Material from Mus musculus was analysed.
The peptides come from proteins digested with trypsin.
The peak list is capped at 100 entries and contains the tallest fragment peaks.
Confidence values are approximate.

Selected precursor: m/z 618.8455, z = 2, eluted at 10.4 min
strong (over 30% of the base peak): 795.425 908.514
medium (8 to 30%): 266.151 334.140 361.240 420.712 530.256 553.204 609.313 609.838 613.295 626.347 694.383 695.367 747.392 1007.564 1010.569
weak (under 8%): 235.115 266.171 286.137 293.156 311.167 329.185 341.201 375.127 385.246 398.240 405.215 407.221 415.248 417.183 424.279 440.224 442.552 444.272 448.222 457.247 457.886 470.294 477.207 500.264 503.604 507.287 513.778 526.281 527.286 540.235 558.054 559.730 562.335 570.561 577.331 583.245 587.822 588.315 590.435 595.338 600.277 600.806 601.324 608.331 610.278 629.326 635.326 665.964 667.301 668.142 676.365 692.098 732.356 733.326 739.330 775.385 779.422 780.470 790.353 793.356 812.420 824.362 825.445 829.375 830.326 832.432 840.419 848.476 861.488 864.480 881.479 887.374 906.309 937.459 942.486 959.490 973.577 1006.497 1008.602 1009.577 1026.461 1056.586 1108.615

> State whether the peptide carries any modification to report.
Modifications to report: none.

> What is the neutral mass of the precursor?
A neutral mass of 1235.676 Da follows from (m/z − 1.00728) × 2.

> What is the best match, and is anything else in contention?
QTVITTMTTLK, almost certain

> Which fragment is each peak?
y3 361.240, y6 694.383, y7 795.425, y8 908.514, y9 1007.564, y10 1108.615, b3 329.185, y6-H2O 676.365, b3-H2O 311.167, b5-NH3 526.281, b6-H2O 626.347, b9-H2O 959.490, precursor-H2O^2+ 609.838, int(TTM) 334.140

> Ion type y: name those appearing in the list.
y3, y6, y7, y8, y9 and y10.

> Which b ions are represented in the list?
b3.

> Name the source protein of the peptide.
BBSome complex member BBS1 (Bbs1, Q3V3N7), residues 197 to 207.